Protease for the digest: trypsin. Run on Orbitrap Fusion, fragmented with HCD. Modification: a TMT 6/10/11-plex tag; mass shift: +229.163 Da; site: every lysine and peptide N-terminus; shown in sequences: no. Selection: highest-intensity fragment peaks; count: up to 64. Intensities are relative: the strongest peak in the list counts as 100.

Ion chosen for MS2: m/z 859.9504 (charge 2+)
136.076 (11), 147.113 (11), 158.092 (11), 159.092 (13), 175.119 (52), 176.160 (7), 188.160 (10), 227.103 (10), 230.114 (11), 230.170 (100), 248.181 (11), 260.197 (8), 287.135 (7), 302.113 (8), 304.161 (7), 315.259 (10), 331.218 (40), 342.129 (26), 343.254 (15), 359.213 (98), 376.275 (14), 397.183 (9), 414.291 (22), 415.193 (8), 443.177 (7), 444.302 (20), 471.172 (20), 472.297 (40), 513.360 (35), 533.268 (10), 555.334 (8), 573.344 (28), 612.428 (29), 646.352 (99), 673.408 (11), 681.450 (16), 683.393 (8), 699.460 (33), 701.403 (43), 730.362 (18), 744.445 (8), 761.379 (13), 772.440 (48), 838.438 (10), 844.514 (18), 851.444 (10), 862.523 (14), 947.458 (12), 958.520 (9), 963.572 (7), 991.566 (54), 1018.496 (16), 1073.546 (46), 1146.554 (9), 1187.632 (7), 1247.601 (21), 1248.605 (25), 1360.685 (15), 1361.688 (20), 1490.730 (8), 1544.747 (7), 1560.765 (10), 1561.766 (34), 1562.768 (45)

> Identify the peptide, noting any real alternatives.
EITQAWDLTQER, 99%

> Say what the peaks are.
158.092 is y_1-NH3 | 159.092 is Imm-W | 175.119 is y_1 | 230.114 is int. TQ | 230.170 is cleaved tag | 287.135 is y_2-NH3 | 302.113 is int. WD | 304.161 is y_2 | 331.218 is a_1 | 359.213 is b_1 | 415.193 is y_3-NH3 | 444.302 is a_2 | 472.297 is b_2 | 533.268 is y_4 | 555.334 is b_3-H2O | 573.344 is b_3 | 646.352 is y_5 | 673.408 is a_4 | 683.393 is b_4-H2O | 701.403 is b_4 | 744.445 is a_5 | 761.379 is y_6 | 772.440 is b_5 | 947.458 is y_7 | 958.520 is b_6 | 1018.496 is y_8 | 1073.546 is b_7 | 1146.554 is y_9 | 1247.601 is y_10 | 1248.605 is y_10 13C | 1360.685 is y_11 | 1361.688 is y_11 13C

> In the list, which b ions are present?
b1, b2, b3, b4, b5, b6 and b7.

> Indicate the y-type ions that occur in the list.
y1, y2, y4, y5, y6, y7, y8, y9, y10 and y11.